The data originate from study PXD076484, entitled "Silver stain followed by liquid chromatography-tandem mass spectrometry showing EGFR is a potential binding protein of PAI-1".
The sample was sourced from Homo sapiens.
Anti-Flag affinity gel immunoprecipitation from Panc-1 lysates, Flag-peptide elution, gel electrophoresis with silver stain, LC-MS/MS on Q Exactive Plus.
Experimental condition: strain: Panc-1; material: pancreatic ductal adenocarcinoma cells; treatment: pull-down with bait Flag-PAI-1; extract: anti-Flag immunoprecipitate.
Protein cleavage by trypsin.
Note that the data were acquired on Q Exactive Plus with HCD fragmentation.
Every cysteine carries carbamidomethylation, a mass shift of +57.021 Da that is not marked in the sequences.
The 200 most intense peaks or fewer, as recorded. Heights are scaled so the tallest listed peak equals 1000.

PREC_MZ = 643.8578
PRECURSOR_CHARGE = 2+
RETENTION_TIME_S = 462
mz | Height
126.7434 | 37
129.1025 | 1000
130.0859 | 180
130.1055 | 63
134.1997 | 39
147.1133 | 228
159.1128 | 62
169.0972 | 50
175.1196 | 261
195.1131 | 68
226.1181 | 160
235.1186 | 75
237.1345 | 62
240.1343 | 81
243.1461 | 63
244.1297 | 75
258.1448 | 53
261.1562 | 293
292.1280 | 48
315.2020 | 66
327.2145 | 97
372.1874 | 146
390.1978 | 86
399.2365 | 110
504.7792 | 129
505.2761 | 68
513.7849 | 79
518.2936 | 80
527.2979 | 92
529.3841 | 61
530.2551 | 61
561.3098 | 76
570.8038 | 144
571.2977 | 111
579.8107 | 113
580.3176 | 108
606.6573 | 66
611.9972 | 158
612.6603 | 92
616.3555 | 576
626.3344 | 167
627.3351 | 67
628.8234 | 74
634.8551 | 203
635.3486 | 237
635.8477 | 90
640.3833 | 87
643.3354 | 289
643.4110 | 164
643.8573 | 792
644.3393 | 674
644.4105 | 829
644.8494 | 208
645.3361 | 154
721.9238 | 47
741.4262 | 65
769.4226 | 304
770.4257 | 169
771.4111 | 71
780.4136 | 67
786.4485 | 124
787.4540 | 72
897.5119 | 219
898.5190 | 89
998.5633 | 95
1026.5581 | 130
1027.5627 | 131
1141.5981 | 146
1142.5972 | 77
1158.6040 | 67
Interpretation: RLEQLEKENK (99%)
Modifications: none; Formula: C54H95N17O19; Error: +1.6 ppm; Matched intensity: 48%; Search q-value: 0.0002; Organism: Homo sapiens; Stretches of unproven order: R1-E3
What each peak is: 147.11 -> y1, 261.16 -> y2, 390.20 -> y3, 518.29 -> y4, 399.24 -> b3, 527.30 -> b4, 640.38 -> b5, 769.42 -> b6, 897.51 -> b7, 1026.56 -> b8, 513.78 -> b8(2+), 570.80 -> b9(2+), 129.10 -> y1-H2O, 130.09 -> y1-NH3, 243.15 -> y2-H2O, 244.13 -> y2-NH3, 372.19 -> y3-H2O, 504.78 -> b8-H2O(2+), 741.43 -> a6, 998.56 -> a8, 634.86 -> parent-H2O(2+), 635.35 -> parent-NH3(2+), 643.86 -> parent(2+), 130.11 -> y1-H2O 13C, 505.28 -> b8-H2O(2+) 13C, 635.85 -> parent-NH3(2+) 13C, 770.43 -> b6 13C, 898.52 -> b7 13C, 1027.56 -> b8 13C